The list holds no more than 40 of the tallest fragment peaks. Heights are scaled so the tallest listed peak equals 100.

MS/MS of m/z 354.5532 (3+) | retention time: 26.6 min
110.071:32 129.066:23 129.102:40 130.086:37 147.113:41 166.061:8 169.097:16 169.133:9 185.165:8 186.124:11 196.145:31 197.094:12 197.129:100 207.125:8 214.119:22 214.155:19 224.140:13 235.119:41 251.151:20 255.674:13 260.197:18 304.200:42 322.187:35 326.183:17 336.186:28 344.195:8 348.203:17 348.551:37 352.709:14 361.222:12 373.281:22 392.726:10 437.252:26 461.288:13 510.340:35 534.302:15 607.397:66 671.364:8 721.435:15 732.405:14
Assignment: QIVNPHLLK, confident
PTMs: none; Elemental formula: C49H84N14O12; Calculated mass: 1060.6393 Da; Explained intensity: 71%; Cleavages seen: 6 of 8; Species: Homo sapiens; Measured neutral mass: 1060.638 Da; Termini: one end was not made by the enzyme
Ions assigned:
| m/z | ion |
|---|---|
| 607.397 | y5 |
| 304.200 | y5++ |
| 147.113 | y1 |
| 235.119 | int(PH) |
| 129.102 | y1-H2O |
| 348.551 | prec-H2O+++ |
| 130.086 | y1-NH3 |
| 510.340 | y4 |
| 110.071 | Imm-H |
| 336.186 | b6-H2O++ |
| 437.252 | b4-H2O |
| 373.281 | y3 |
| 214.119 | int(VN) |
| 251.151 | int(HL) |
| 214.155 | a2 |
| 260.197 | y2 |
| 348.203 | int(PHL) |
| 534.302 | b5-H2O |
| 721.435 | y6 |
| 352.709 | y6-NH3++ |
| 461.288 | int(PHLL) |
| 255.674 | y4++ |
| 224.140 | b2-H2O |
| 361.222 | y6++ |
| 186.124 | int(VN-CO) |
| 392.726 | b7-H2O++ |
| 671.364 | b6-H2O |
| 207.125 | int(PH-CO) |

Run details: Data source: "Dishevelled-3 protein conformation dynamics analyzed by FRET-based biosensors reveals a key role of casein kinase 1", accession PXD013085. The sample was obtained from Homo sapiens. FLAG-DVL3 immunoprecipitation from HEK293, SDS-PAGE band excision, trypsin then chymotrypsin digestion; 1/10 analysed directly, rest TiO2 phosphopeptide-enriched; nanoLC C18 65 min gradient, Orbitrap Elite or Fusion Lumos, DDA HCD. Digestion of the proteins employed trypsin. Fragmentation = HCD.